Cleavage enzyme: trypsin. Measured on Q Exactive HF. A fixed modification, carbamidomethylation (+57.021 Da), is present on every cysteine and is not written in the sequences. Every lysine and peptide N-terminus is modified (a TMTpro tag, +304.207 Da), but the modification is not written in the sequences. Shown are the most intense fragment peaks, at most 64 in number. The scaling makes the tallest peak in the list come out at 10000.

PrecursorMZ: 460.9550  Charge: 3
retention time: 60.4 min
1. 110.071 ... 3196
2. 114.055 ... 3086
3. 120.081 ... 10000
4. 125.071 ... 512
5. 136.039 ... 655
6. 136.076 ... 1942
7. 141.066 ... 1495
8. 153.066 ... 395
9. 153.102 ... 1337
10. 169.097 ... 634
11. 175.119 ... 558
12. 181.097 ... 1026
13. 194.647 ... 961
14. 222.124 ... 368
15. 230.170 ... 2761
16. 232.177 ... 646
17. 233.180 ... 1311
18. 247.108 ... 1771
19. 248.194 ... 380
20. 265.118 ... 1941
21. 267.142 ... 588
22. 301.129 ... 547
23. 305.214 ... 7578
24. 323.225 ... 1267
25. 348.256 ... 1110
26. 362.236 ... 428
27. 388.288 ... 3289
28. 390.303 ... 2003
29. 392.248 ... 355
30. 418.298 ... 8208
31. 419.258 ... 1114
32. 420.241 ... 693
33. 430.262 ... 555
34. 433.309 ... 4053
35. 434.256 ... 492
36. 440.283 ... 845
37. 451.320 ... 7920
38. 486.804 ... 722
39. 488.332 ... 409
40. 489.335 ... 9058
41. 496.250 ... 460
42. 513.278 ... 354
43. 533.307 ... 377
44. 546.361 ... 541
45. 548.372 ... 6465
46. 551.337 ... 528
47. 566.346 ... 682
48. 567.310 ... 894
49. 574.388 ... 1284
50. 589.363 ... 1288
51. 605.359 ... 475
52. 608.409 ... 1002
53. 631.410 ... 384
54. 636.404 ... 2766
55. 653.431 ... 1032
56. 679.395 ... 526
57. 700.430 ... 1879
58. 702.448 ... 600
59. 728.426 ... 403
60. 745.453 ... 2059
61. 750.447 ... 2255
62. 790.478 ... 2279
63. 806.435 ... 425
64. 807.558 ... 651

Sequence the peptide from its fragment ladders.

With m/z 460.9550 and charge 3+, the precursor has a neutral mass of 1379.843 Da.

Reading the y ions from the C-terminus, with water plus a proton (19.018) as the start:
y1 451.320: +432.302 = K(+304.21)
y2 548.372: +97.052 = P
y3 631.410: +83.038 = T(-18.01)
y4 745.453: +114.043 = N
Beyond the last y ion, up to the whole peptide (MH+): 635.40 = a stretch that the mass alone does not identify

b series | from N-terminus | start H+ (1.007):
b1 418.298: +417.291 = L/I with the terminal +304.21
b2 489.335: +71.037 = A
b3 636.404: +147.069 = F
b4 750.447: +114.043 = N
What remains between the final b ion and the whole peptide (MH+, less water)? 612.39 = a stretch that the mass alone does not identify

The assignment is LAFNT[Dehydrated]PK, and calculation gives its mass as 1379.842 Da. Caveat: nothing in these steps tells L from I.

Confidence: fairly confident, 90%
Peak annotations:
mz,ion
120.08,F immonium
489.34,b2
418.30,b1
451.32,y1
305.21,intact tag
548.37,y2
433.31,y1-18
636.40,b3
750.45,b4
745.45,y4
390.30,a1
153.10,internal T[Dehydrated]P-28
181.10,internal T[Dehydrated]P
608.41,a3
728.43,y4-17
631.41,y3